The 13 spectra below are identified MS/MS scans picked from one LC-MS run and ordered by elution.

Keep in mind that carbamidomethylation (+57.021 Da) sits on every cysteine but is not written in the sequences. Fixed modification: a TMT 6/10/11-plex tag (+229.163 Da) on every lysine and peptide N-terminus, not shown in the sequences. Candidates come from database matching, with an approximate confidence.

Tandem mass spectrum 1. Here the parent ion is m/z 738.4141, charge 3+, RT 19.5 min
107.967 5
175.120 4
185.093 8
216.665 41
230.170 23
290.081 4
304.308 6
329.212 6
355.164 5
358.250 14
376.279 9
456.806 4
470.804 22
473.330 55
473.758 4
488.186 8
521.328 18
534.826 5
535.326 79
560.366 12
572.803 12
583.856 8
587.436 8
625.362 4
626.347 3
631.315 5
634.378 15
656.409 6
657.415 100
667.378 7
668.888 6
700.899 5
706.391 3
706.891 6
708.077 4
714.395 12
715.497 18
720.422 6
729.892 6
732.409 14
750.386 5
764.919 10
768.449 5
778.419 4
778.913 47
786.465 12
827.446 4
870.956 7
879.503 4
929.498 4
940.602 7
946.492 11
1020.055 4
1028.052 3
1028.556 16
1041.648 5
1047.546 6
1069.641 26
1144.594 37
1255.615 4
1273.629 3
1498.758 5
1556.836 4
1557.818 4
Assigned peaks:
y4+ 657.415
b5++ 535.326
y2+ 473.330
b9++ 778.913
y8+ 1144.594
b5+ 1069.641
cleaved tag 230.170
b4++ 470.804
b2+ 715.497
b7++ 634.378
parent-H2O+++ 732.409
b2++ 358.250
y5+ 786.465
y3+ 560.366
b8++ 714.395
y8++ 572.803
y6+ 946.492
y1+ 376.279
b1+ 587.436
int(EPTC) 488.186
b6++ 583.856
int(PS) 185.093
b11++ 870.956
b4+ 940.602
y7+ 1047.546
y4++ 329.212
y5-H2O+ 768.449
y11+ 1498.758
a5+ 1041.648
int(PQE) 355.164
b9+ 1556.836
y6++ 473.758
b7-H2O++ 625.362
y9-H2O+ 1255.615
int(CE) 290.081
b10++ 827.446
y9+ 1273.629
Assignment: KQPQEPTCEPSPK
Estimated confidence: 99%
Calculated mass: 2212.2130 Da
Matched intensity: 76%
Backbone bonds with an ion: 11 of 12
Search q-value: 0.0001
Source protein: High mobility group AT-hook 2 (Hmga2, A0A9K3Y850)
Precursor neutral mass: 2212.220 Da
Order not shown by the fragments: P3-Q4

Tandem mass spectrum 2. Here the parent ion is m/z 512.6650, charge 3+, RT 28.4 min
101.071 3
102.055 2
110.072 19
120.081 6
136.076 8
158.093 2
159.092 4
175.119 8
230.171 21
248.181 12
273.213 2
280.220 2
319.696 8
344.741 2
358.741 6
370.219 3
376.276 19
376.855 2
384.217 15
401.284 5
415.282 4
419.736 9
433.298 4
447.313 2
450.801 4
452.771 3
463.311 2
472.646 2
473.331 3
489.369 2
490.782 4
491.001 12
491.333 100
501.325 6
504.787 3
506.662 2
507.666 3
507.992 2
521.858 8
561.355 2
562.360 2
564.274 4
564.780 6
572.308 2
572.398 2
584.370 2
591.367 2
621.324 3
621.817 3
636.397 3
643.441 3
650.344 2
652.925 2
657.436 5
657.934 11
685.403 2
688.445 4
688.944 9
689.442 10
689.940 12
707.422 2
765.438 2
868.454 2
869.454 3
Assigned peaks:
parent-CH4SO+++ 491.333
cleaved tag 230.171
y1+ 376.276
b2++ 358.741
b3++ 415.282
b4++ 450.801
y3+ 636.397
imm E 102.055
parent-H2O+++ 506.662
y3-CH4SO+ 572.398
Assignment: KEIAM[Oxidation]IK
Estimated confidence: 90%
Calculated mass: 1534.9725 Da
Matched intensity: 39%
Backbone bonds with an ion: 4 of 6
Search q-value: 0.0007
Source protein: Acyl-CoA dehydrogenase family member 11 (Acad11, B3DMA2)
Precursor neutral mass: 1534.973 Da
Order not shown by the fragments: K1-E2, M5-I6

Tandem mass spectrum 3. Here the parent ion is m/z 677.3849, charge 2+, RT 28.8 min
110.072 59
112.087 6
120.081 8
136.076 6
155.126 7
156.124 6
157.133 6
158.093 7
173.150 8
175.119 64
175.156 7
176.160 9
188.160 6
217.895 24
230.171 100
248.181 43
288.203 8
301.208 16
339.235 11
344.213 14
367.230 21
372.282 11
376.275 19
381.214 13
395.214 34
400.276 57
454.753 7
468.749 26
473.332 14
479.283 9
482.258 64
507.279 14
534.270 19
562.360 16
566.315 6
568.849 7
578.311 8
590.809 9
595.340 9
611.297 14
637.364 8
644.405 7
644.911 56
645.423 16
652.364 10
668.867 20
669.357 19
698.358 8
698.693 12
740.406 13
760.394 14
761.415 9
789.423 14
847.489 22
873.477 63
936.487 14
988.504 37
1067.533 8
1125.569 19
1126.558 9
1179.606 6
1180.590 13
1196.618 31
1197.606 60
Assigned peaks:
cleaved tag 230.171
y5+ 847.489
parent-NH3++ 668.867
y1+ 376.275
b1+ 344.213
b2+ 507.279
a2+ 479.283
y3+ 637.364
imm Y 136.076
Assignment: NYPLTCK
Estimated confidence: 90%
Calculated mass: 1352.7528 Da
Matched intensity: 17%
Backbone bonds with an ion: 4 of 6
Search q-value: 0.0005
Precursor neutral mass: 1352.755 Da
Order not shown by the fragments: P3-L4, T5-C6
Likely interfering peptide: HDLGHFMLR (2+), giving y1+ 175.119, y2+ 288.203, b2+ 482.258, y4+ 566.315, b3+ 595.340, b4+ 652.364, y6+ 760.394, b5+ 789.423, y7+ 873.477, b6+ 936.487, y8+ 988.504, b7+ 1067.533

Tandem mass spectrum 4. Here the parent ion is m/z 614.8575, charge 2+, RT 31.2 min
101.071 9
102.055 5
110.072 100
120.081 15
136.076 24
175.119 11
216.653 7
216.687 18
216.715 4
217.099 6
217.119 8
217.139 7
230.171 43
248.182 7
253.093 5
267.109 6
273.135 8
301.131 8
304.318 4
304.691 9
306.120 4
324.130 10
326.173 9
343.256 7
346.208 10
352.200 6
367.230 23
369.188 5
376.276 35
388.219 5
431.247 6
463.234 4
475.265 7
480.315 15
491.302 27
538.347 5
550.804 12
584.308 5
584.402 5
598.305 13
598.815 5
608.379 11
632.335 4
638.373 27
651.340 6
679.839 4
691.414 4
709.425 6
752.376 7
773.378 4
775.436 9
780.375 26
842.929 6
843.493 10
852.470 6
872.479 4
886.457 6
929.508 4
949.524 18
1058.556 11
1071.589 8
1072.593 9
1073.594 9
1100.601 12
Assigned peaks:
cleaved tag 230.171
y1+ 175.119
b5+ 843.493
imm Q 101.071
b1+ 343.256
y7+ 886.457
b3+ 584.402
y3-NH3+ 369.188
y6+ 773.378
Assignment: LIQMQPNR
Estimated confidence: 90%
Calculated mass: 1227.6961 Da
Matched intensity: 14%
Backbone bonds with an ion: 5 of 7
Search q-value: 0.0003
Source protein: Testis expressed gene 10 (Predicted) (Tex10, A6KJF4)
Precursor neutral mass: 1227.700 Da
Order not shown by the fragments: M4-Q5, P6-N7
Likely interfering peptide: HLQTYGEHYPLDHFDK (4+), giving y1+ 376.276, b2+ 480.315, y2+ 491.302, y3+ 638.373, b4+ 709.425, y4+ 775.436, b6+ 929.508, b7+ 1058.556, y7+ 1100.601

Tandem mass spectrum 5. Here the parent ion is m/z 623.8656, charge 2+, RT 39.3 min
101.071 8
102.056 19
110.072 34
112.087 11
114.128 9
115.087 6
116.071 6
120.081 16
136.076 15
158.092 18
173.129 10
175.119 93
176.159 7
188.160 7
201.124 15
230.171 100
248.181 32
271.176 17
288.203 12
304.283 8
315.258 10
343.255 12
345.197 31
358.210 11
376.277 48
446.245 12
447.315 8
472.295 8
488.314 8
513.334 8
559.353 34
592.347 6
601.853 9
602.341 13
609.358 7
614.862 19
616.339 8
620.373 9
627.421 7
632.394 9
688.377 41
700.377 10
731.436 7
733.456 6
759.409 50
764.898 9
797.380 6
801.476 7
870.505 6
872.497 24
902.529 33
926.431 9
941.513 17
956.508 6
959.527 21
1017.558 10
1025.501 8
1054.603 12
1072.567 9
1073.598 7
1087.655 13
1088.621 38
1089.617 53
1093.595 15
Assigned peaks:
cleaved tag 230.171
y1+ 175.119
b5+ 759.409
b4+ 688.377
y5+ 559.353
y8+ 902.529
b1+ 345.197
b6+ 872.497
b7+ 959.527
imm E 102.056
parent-H2O++ 614.862
y1-NH3+ 158.092
y2-NH3+ 271.176
b7-H2O+ 941.513
int(LS) 201.124
b2+ 446.245
y2+ 288.203
b8-H2O+ 1054.603
y3-NH3+ 358.210
imm R-NH3 112.087
int(LS-CO) 173.129
y4+ 488.314
y7+ 801.476
Assignment: DTIEALSLR
Estimated confidence: 99%
Calculated mass: 1245.7132 Da
Matched intensity: 54%
Backbone bonds with an ion: 7 of 8
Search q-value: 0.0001
Source protein: Threonine synthase-like 2 (Thnsl2, Q5M7T9)
Precursor neutral mass: 1245.717 Da
Order not shown by the fragments: I3-E4

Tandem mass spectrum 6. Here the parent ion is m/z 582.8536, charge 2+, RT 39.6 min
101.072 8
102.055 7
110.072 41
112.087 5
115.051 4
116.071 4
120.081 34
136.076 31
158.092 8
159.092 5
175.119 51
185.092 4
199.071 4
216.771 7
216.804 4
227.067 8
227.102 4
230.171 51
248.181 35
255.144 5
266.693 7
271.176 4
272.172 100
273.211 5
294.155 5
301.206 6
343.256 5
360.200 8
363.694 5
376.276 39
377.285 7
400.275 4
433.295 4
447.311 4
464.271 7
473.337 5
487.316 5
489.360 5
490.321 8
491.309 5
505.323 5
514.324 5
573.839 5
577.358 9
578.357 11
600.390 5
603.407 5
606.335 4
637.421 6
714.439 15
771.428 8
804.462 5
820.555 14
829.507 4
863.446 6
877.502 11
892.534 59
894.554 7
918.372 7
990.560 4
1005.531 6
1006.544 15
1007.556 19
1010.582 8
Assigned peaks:
y1+ 175.119
cleaved tag 230.171
imm Y 136.076
b5+ 714.439
b6+ 877.502
y1-NH3+ 158.092
imm R-NH3 112.087
parent-H2O++ 573.839
b3+ 487.316
b4+ 600.390
y2-NH3+ 271.176
b2+ 400.275
Assignment: GLSLNYIR
Estimated confidence: 99%
Calculated mass: 1163.6865 Da
Matched intensity: 24%
Backbone bonds with an ion: 6 of 7
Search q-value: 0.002
Source protein: Solute carrier family 25 member 16 (Slc25a16, P16261)
Precursor neutral mass: 1163.693 Da
Order not shown by the fragments: G1-L2

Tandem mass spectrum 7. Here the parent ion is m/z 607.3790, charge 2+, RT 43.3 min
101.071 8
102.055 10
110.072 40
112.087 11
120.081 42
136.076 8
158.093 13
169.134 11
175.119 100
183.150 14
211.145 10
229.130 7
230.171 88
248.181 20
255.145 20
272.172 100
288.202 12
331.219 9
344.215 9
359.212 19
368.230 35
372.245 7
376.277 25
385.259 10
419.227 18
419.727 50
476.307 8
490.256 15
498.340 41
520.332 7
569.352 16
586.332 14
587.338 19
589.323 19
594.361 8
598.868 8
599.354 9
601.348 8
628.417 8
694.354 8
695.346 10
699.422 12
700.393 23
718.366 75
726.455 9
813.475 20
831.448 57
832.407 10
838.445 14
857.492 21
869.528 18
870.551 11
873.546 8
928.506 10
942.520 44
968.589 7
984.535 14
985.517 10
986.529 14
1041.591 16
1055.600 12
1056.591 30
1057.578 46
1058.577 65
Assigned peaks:
y1+ 175.119
cleaved tag 230.171
b6+ 869.528
b3+ 586.332
y1-NH3+ 158.093
b4+ 699.422
imm R-NH3 112.087
y8+ 870.551
imm E 102.055
b1+ 344.215
y6+ 628.417
parent-NH3++ 598.868
y2-NH3+ 229.130
b7+ 968.589
Assignment: NLELLGVAR
Estimated confidence: 90%
Calculated mass: 1212.7393 Da
Matched intensity: 22%
Backbone bonds with an ion: 6 of 8
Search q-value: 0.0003
Source protein: Mitochondrial ribosomal protein L18 (Mrpl18, A0A8I6AV53)
Precursor neutral mass: 1212.743 Da
Order not shown by the fragments: L2-E3, L5-G6

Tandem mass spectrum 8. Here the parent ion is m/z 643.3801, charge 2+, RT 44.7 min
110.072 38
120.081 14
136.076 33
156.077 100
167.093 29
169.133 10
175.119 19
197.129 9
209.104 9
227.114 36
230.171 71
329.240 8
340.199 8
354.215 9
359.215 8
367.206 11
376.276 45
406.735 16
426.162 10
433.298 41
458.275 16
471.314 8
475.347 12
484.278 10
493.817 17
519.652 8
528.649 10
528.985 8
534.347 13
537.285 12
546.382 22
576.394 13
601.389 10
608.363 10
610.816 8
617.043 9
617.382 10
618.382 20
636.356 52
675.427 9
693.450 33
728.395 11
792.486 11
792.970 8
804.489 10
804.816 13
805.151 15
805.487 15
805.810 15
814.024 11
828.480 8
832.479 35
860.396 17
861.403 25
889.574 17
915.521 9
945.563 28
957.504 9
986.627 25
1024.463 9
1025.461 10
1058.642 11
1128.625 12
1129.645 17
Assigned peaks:
cleaved tag 230.171
y1+ 175.119
b2+ 458.275
y3-NH3+ 354.215
b6+ 915.521
y8+ 957.504
b5+ 828.480
b1+ 329.240
Assignment: VEIAWSPVR
Estimated confidence: 90%
Calculated mass: 1284.7393 Da
Matched intensity: 13%
Backbone bonds with an ion: 5 of 8
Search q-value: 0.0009
Precursor neutral mass: 1284.746 Da
Order not shown by the fragments: I3-W5, P7-V8
Likely interfering peptide: DRPFPTPVSKPPVFLGK (4+), giving y1+ 376.276, y2+ 433.298, y3+ 546.382, y4+ 693.450, y6+ 889.574, y7+ 986.627

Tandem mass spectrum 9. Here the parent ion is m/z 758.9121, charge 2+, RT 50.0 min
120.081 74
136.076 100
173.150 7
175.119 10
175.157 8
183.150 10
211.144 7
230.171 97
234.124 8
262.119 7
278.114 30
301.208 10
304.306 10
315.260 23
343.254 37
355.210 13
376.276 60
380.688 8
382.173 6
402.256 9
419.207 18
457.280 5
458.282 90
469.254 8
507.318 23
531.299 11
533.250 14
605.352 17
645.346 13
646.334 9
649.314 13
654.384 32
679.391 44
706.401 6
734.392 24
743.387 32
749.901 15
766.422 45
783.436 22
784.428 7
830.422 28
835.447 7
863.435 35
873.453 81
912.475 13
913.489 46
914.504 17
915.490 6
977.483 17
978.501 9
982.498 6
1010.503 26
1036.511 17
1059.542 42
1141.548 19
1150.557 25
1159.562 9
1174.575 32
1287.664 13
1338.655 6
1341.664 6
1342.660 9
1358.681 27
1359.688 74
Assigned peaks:
cleaved tag 230.171
b2+ 458.282
imm F 120.081
y1+ 376.276
y6+ 1059.542
b1+ 343.254
b5+ 863.435
y7+ 1174.575
y3+ 654.384
b6+ 1010.503
b4+ 734.392
y2+ 507.318
a1+ 315.260
y4+ 783.436
b7+ 1141.548
b3+ 605.352
parent-H2O++ 749.901
y5+ 912.475
a5+ 835.447
a4+ 706.401
Assignment: LDFEEFMK
Estimated confidence: 99%
Calculated mass: 1515.8049 Da
Matched intensity: 45%
Backbone bonds with an ion: 7 of 7
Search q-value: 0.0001
Source protein: Mitochondrial adenyl nucleotide antiporter SLC25A24 (Slc25a24, B1WC67)
Precursor neutral mass: 1515.810 Da
Order not shown by the fragments: none

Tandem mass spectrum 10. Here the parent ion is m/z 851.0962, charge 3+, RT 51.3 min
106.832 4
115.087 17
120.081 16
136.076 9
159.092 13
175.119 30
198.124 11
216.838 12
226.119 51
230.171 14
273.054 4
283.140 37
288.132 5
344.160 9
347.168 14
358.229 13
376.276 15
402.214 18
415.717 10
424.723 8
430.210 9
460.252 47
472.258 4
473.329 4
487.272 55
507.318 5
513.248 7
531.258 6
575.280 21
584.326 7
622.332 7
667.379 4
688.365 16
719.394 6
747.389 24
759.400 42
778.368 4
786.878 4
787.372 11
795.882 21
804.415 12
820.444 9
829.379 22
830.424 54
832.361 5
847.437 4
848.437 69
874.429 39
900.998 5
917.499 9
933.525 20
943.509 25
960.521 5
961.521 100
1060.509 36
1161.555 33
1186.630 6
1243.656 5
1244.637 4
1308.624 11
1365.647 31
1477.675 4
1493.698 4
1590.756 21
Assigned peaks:
b6+ 961.521
b5+ 848.437
b2+ 487.272
b5-H2O+ 830.424
int(PQ) 226.119
y4+ 460.252
y7+ 759.400
y8+ 874.429
int(PQG) 283.140
y9+ 1060.509
y10+ 1161.555
y12+ 1365.647
y1+ 175.119
b6-H2O+ 943.509
b4+ 747.389
y14++ 795.882
y14+ 1590.756
y5+ 575.280
a6+ 933.525
imm F 120.081
y6+ 688.365
y3+ 347.168
cleaved tag 230.171
b1+ 358.229
imm W 159.092
int(PQ-CO) 198.124
y14-NH3++ 787.372
y11+ 1308.624
a5+ 820.444
imm Y 136.076
int(PQGF) 430.210
b3+ 584.326
int(PQGFT) 531.258
b8+ 1186.630
a4+ 719.394
int(TW) 288.132
b9+ 1243.656
y14-H2O++ 786.878
y13+ 1493.698
Assignment: QEPYTLPQGFTWDALDLGDR
Estimated confidence: 99%
Calculated mass: 2550.2594 Da
Matched intensity: 82%
Backbone bonds with an ion: 18 of 19
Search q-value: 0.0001
Source protein: Glycylpeptide N-tetradecanoyltransferase 1 (Nmt1, Q8K1Q0)
Precursor neutral mass: 2550.267 Da
Order not shown by the fragments: G18-D19

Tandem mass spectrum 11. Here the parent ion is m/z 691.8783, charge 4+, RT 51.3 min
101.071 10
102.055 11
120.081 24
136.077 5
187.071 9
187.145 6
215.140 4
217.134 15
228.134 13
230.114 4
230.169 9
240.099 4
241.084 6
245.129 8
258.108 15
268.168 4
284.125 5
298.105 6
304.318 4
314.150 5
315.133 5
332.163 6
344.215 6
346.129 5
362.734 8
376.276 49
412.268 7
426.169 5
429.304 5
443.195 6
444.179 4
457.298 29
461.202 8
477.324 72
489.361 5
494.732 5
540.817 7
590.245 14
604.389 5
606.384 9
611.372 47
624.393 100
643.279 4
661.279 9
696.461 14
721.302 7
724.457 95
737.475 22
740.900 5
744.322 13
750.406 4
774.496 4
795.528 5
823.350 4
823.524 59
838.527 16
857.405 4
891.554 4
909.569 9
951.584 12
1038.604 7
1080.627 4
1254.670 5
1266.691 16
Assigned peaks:
y3+ 624.393
b5+ 724.457
y2+ 477.324
b6+ 823.524
y1+ 376.276
b4+ 611.372
b2+ 457.298
imm F 120.081
y4+ 737.475
b10+ 1266.691
y5+ 838.527
int(PF-CO) 217.134
int(QE) 258.108
int(PFSEE) 590.245
a5+ 696.461
int(VQ) 228.134
b7+ 951.584
imm E 102.055
imm Q 101.071
y3-H2O+ 606.384
int(PFSEEA) 661.279
cleaved tag 230.169
int(EG) 187.071
y6+ 909.569
int(PF) 245.129
int(EPFS) 461.202
y7+ 1038.604
b1+ 344.215
int(PFS) 332.163
int(TL-CO) 187.145
y11-H2O++ 740.900
y9+ 1254.670
int(QEG) 315.133
a2+ 429.304
int(GEP) 284.125
int(PFS-H2O) 314.150
a6+ 795.528
int(LPG) 268.168
int(TL) 215.140
int(QE-CO) 230.114
b8+ 1080.627
y6-H2O+ 891.554
int(QE-H2O) 240.099
Assignment: NLPGLVQEGEPFSEEATLFTK
Estimated confidence: 99%
Calculated mass: 2763.4737 Da
Matched intensity: 87%
Backbone bonds with an ion: 16 of 20
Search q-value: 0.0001
Source protein: Staphylococcal nuclease domain-containing protein 1 (Snd1, Q66X93)
Precursor neutral mass: 2763.484 Da
Order not shown by the fragments: P3-G4, G9-E10, P11-F12, S13-E14

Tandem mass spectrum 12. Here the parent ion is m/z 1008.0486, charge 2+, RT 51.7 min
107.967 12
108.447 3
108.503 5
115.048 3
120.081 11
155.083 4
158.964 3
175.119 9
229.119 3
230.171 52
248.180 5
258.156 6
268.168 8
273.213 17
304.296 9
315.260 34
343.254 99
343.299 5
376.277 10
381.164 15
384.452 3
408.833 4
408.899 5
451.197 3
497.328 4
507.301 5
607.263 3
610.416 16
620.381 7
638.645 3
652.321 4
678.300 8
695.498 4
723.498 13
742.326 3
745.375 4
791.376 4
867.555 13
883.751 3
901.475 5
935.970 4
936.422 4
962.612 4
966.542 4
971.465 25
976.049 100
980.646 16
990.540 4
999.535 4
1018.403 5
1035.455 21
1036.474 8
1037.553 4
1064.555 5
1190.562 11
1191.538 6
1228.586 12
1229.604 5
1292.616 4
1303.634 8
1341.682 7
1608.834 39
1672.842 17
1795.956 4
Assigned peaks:
parent-CH4SO++ 976.049
b1+ 343.254
cleaved tag 230.171
y16-CH4SO+ 1608.834
a1+ 315.260
y9-CH4SO+ 971.465
y9+ 1035.455
y16+ 1672.842
b8+ 980.646
b4+ 610.416
b7+ 867.555
b5+ 723.498
imm F 120.081
y1+ 175.119
int(PGL) 268.168
y13-CH4SO+ 1341.682
y2-CH4SO+ 258.156
y12+ 1292.616
b3+ 497.328
parent-NH3++ 999.535
a5+ 695.498
b8-H2O+ 962.612
y3+ 451.197
Assignment: LPGLIGSIPGPFGEEM[Oxidation]R
Estimated confidence: 99%
Calculated mass: 2014.0760 Da
Matched intensity: 68%
Backbone bonds with an ion: 8 of 16
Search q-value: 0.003
Source protein: Acid ceramidase (Asah1, Q6P7S1)
Precursor neutral mass: 2014.083 Da
Order not shown by the fragments: P2-G3, G6-S7, P9-E14, E15-M16

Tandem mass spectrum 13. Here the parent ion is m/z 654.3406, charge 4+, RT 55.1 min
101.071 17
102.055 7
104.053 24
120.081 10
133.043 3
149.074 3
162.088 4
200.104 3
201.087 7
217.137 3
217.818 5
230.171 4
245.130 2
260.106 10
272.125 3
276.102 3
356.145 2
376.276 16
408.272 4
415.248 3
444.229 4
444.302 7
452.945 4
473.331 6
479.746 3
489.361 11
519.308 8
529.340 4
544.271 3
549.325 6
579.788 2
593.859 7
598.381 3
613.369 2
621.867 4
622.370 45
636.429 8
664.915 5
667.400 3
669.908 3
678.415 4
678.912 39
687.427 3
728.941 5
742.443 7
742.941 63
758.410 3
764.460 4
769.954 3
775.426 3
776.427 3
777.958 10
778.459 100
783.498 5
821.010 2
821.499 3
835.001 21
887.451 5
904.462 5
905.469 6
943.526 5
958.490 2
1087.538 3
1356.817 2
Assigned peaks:
y1+ 376.276
y2+ 489.361
imm F 120.081
y3+ 636.429
b2+ 444.302
imm E 102.055
b6+ 887.451
y4+ 783.498
y5+ 943.526
cleaved tag 230.171
b8+ 1087.538
b4+ 598.381
b5+ 758.410
imm C(cam) 133.043
b7+ 958.490
Assignment: LTPGCEAEAEAEAICFFIK
Estimated confidence: 90%
Calculated mass: 2613.3224 Da
Matched intensity: 16%
Backbone bonds with an ion: 11 of 18
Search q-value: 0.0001
Source protein: Fatty acid synthase (Fasn, P12785)
Precursor neutral mass: 2613.333 Da
Order not shown by the fragments: L1-T2, P3-G4, A9-I14

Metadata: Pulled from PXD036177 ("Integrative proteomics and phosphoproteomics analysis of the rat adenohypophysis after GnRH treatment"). The material is from Rattus norvegicus. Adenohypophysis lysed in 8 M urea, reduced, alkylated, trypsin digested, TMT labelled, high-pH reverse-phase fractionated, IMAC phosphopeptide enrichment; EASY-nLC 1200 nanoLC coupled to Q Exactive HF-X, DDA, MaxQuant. Digestion enzyme: trypsin. These are HCD spectra.